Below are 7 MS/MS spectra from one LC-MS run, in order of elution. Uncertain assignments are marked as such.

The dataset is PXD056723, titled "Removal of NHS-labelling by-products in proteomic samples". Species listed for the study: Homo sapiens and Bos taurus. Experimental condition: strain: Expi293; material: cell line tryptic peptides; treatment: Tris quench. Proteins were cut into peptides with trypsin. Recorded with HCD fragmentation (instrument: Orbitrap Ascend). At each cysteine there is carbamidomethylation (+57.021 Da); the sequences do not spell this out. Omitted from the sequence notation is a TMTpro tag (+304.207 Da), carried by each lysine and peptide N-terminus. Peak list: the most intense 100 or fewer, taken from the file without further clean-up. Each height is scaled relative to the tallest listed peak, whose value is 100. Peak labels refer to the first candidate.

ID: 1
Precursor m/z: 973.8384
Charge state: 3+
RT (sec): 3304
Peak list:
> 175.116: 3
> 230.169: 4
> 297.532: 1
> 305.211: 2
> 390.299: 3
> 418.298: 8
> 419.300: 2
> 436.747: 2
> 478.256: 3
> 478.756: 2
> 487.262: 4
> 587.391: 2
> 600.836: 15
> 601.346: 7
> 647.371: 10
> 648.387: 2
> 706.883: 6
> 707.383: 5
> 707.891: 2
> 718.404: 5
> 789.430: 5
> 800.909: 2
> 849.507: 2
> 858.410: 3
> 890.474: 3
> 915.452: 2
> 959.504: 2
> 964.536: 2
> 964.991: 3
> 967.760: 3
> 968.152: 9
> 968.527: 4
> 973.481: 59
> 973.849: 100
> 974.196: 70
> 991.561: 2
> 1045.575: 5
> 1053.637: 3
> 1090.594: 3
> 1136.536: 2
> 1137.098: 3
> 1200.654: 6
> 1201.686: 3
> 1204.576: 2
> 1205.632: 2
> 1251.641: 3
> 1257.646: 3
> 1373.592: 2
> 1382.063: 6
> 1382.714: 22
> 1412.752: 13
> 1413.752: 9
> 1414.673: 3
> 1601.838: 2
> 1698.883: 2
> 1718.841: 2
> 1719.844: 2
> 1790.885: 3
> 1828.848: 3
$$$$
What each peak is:
| m/z | ion |
|---|---|
| 175.116 | y1 +R |
| 849.507 | y5 |
| 1200.654 | y8 +FGF |
| 600.836 | y8++ |
| 1412.752 | y10 +PD |
| 706.883 | y10++ |
| 800.909 | y12++ +ST |
| 915.452 | y14++ +N[Deamidated]N |
| 964.991 | y15++ +V |
| 1137.098 | y19++ |
| 418.298 | b1 +I |
| 647.371 | b4 +GGD |
| 718.404 | b5 +A |
| 789.430 | b6 +A |
| 890.474 | b7 +T |
| 1090.594 | b9 +TV |
| 1205.632 | b10 +N[Deamidated] |
| 390.299 | a1 |
| 968.152 | precursor-NH3+++ |
| 305.211 | cleaved tag |
| 419.300 | b1 isotope |
| 707.383 | y10++ isotope |
| 1413.752 | y10 isotope |
Sequences that fit:
1) IGGDAATTVN[Deamidated]NSTPDFGFGGQKR (low)
2) IGGDAATTVNNSTPDFGFGGQKR selected as M+1 (low)
3) IGGDAATTVNN[Deamidated]STPDFGFGGQKR (very low)

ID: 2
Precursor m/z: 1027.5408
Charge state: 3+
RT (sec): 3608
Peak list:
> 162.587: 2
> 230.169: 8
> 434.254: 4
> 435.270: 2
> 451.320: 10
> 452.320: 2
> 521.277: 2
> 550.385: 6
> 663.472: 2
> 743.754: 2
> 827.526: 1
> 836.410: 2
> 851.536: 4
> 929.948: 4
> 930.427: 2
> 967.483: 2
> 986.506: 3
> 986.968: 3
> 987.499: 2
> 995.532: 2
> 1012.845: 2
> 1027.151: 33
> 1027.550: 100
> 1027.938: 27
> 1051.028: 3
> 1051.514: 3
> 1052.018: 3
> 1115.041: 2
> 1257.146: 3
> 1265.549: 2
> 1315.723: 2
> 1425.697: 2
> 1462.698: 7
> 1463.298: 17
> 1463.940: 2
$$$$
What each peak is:
| m/z | ion |
|---|---|
| 451.320 | y1 +K |
| 550.385 | y2 +V |
| 663.472 | y3 +I |
| 851.536 | y5 +ST |
| 827.526 | y9++ |
| 434.254 | b1 +E |
| 836.410 | b4 +SWE |
| 929.948 | b10++ |
| 986.506 | b11++ +L |
| 1051.028 | b12++ +E |
| 1115.041 | b13++ +Q |
| 1257.146 | b16-NH3++ |
| 452.320 | y1 isotope |
Sequences that fit:
1) ESWEMNSEEKLEQSTIVK selected as M+1 (high)
PTMs: only the fixed ones
Share of listed intensity explained: 18%
Backbone bonds with an ion: 10 of 17
Taxon: Homo sapiens

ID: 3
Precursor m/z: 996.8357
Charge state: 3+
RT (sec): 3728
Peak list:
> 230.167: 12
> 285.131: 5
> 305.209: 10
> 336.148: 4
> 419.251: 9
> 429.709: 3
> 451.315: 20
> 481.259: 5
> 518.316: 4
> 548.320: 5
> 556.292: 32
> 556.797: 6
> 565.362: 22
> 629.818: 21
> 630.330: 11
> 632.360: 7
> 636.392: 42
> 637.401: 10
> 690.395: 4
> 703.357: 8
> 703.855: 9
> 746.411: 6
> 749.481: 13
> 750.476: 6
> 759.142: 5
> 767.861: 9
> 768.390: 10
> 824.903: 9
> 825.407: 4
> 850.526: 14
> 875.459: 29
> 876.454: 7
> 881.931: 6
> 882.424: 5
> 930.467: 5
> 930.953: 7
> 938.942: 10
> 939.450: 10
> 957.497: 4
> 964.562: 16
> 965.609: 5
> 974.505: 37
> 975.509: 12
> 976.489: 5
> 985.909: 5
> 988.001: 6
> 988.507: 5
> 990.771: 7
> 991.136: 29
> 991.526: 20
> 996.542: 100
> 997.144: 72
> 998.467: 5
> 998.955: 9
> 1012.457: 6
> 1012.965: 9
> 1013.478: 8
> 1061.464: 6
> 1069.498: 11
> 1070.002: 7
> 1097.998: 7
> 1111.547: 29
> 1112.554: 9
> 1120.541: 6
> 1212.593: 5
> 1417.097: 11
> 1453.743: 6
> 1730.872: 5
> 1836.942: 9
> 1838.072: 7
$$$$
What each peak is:
| m/z | ion |
|---|---|
| 451.315 | y1 +K |
| 565.362 | y2 +N |
| 636.392 | y3 +A |
| 749.481 | y4 +I |
| 850.526 | y5 +T |
| 964.562 | y6 +N |
| 1453.743 | y10 |
| 419.251 | b1 +N |
| 518.316 | b2 +V |
| 632.360 | b3 +N |
| 746.411 | b4 +N |
| 875.459 | b5 +E |
| 974.505 | b6 +V |
| 556.292 | b7++ +H |
| 629.818 | b8++ +F |
| 703.357 | b9++ +F |
| 824.903 | b11++ +EN |
| 881.931 | b12++ +N |
| 938.942 | b13++ +N |
| 1012.457 | b14++ +F |
| 1069.498 | b15++ +N |
| 930.467 | y13-NH3++ |
| 957.497 | b6-NH3 |
| 285.131 | int HF |
| 305.209 | cleaved tag |
| 556.797 | b7++ isotope |
| 637.401 | y3 isotope |
| 703.855 | b9++ isotope |
| 825.407 | b11++ isotope |
| 876.454 | b5 isotope |
| 939.450 | b13++ isotope |
| 975.509 | b6 isotope |
| 1012.965 | b14++ isotope |
| 1070.002 | b15++ isotope |
Sequences that fit:
1) NVNNEVHFFENNNFNTIANK selected as M+1 (high)
PTMs: only the fixed ones
Share of listed intensity explained: 48%
Backbone bonds with an ion: 19 of 19

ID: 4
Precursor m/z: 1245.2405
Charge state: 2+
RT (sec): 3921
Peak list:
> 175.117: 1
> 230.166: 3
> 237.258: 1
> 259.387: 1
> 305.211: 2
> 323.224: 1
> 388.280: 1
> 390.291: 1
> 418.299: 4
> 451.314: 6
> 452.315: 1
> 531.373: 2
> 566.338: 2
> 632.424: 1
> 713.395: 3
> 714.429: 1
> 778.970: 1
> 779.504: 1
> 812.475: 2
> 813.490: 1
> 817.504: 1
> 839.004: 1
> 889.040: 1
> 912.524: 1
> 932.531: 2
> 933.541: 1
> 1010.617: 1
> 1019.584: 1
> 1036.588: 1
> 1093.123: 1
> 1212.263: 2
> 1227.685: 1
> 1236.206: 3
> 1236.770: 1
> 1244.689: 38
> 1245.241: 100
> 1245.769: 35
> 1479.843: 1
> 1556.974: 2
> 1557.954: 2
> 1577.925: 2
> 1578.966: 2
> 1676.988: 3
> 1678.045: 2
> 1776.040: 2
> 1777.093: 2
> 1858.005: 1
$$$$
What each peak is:
| m/z | ion |
|---|---|
| 451.314 | y1 +K |
| 566.338 | y2 +D |
| 713.395 | y3 +F |
| 812.475 | y4 +V |
| 1010.617 | y6 +VV |
| 1556.974 | y8 +KN |
| 778.970 | y8++ |
| 418.299 | b1 +I |
| 531.373 | b2 +L |
| 632.424 | b3 +T |
| 817.504 | b6 +GGA |
| 932.531 | b7 +D |
| 1577.925 | b10 +KNV |
| 1676.988 | b11 +V |
| 839.004 | b11++ |
| 1776.040 | b12 +V |
| 1019.584 | b14++ +FD |
| 1236.206 | precursor-NH3++ |
| 305.211 | cleaved tag |
| 452.315 | y1 isotope |
| 933.541 | b7 isotope |
Sequences that fit:
1) ILTGGADKNVVVFDK selected as M+1 (very high)
PTMs: only the fixed ones
Share of listed intensity explained: 18%
Backbone bonds with an ion: 11 of 14

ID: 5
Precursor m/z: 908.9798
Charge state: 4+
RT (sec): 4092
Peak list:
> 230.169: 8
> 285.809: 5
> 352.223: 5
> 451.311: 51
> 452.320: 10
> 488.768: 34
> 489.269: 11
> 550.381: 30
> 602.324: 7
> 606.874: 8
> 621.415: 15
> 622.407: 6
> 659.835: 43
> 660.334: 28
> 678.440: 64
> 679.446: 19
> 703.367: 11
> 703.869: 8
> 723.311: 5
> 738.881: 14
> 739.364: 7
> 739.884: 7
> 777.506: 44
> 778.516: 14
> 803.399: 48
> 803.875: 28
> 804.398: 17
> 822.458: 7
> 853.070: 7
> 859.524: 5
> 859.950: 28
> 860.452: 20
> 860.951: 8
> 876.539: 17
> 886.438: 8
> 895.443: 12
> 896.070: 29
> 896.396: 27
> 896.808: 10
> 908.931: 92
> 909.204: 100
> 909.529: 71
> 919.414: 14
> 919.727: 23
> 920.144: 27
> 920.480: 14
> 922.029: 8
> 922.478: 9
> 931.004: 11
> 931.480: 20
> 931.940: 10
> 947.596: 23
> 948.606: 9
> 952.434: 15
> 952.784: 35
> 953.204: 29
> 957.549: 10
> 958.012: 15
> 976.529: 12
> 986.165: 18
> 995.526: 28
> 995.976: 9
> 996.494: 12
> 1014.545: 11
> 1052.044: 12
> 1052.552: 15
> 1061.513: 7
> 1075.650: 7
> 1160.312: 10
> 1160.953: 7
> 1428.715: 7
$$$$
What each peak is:
| m/z | ion |
|---|---|
| 451.311 | y1 +K |
| 550.381 | y2 +V |
| 621.415 | y3 +A |
| 678.440 | y4 +G |
| 777.506 | y5 +V |
| 947.596 | y7 +AV |
| 1075.650 | y8 +Q |
| 606.874 | y9++ +H |
| 352.223 | b3++ +RLE |
| 976.529 | b6 +ASD |
| 488.768 | b6++ |
| 602.324 | b9++ +GGL |
| 659.835 | b10++ +D |
| 703.367 | b11++ +S |
| 738.881 | b12++ +A |
| 803.399 | b13++ +E |
| 859.950 | b14++ +L |
| 895.443 | b15++ +A |
| 1052.044 | b18++ +AEL |
| 853.070 | b22+++ |
| 886.438 | b15-H2O++ |
| 922.478 | b16-NH3++ |
| 489.269 | b6++ isotope |
| 660.334 | b10++ isotope |
| 679.446 | y4 isotope |
| 703.869 | b11++ isotope |
| 778.516 | y5 isotope |
| 860.452 | b14++ isotope |
| 860.951 | b14++ 2nd isotope |
| 948.606 | y7 isotope |
| 1052.552 | b18++ isotope |
Sequences that fit:
1) RLEASDGGLDSAELAAELGMEHQAVVGAVK selected as M+1 (moderate)
2) RLEASDGGLDSAELAAELGMEHQ[Deamidated]AVVGAVK (very low)
Taxon: Homo sapiens

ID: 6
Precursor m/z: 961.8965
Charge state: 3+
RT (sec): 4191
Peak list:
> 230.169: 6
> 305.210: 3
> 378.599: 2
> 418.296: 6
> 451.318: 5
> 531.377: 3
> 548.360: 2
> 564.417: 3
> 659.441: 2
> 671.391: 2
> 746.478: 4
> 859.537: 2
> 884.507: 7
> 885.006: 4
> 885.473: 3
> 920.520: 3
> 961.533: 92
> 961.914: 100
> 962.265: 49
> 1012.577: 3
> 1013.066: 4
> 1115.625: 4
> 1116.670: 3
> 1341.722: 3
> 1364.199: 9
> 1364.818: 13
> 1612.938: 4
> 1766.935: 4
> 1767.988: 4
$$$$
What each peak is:
| m/z | ion |
|---|---|
| 451.318 | y1 +K |
| 884.507 | y10++ |
| 1012.577 | y13++ +GQA |
| 418.296 | b1 +L |
| 531.377 | b2 +L |
| 659.441 | b3 +Q |
| 746.478 | b4 +S |
| 859.537 | b5 +I |
| 305.210 | cleaved tag |
| 885.006 | y10++ isotope |
Sequences that fit:
1) LLQSIGQAPESISEKELK selected as M+1 (high)
PTMs: only the fixed ones
Share of listed intensity explained: 11%
Backbone bonds with an ion: 7 of 17

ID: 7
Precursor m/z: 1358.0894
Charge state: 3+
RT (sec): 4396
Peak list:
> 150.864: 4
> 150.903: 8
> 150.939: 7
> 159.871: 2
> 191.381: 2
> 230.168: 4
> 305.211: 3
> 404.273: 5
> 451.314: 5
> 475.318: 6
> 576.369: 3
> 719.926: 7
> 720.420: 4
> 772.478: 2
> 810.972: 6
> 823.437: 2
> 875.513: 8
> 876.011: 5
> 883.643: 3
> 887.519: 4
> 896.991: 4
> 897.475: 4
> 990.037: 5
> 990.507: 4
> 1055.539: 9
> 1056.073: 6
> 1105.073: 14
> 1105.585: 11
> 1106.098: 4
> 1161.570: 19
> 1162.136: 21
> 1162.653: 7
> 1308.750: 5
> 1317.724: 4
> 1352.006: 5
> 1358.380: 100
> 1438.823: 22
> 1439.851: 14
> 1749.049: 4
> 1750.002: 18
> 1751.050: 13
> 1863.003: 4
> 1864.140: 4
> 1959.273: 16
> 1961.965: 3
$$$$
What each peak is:
| m/z | ion |
|---|---|
| 451.314 | y1 +K |
| 1438.823 | y7 |
| 719.926 | y7++ |
| 1750.002 | y10 +PTI |
| 875.513 | y10++ |
| 475.318 | b2 +VA |
| 576.369 | b3 +T |
| 772.478 | b5 +PV |
| 887.519 | b6 +D |
| 810.972 | b9++ +WKD |
| 896.991 | b11++ +GD |
| 990.037 | b13++ +SV |
| 1055.539 | b14++ +M |
| 1105.073 | b15++ +V |
| 1863.003 | b12-NH3 |
| 305.211 | cleaved tag |
| 876.011 | y10++ isotope |
Sequences that fit:
1) VATPVDWKDGDSVMVLPTIPEEEAKK selected as M+1 (high)
PTMs: only the fixed ones
Share of listed intensity explained: 30%
Backbone bonds with an ion: 12 of 25
Taxon: Homo sapiens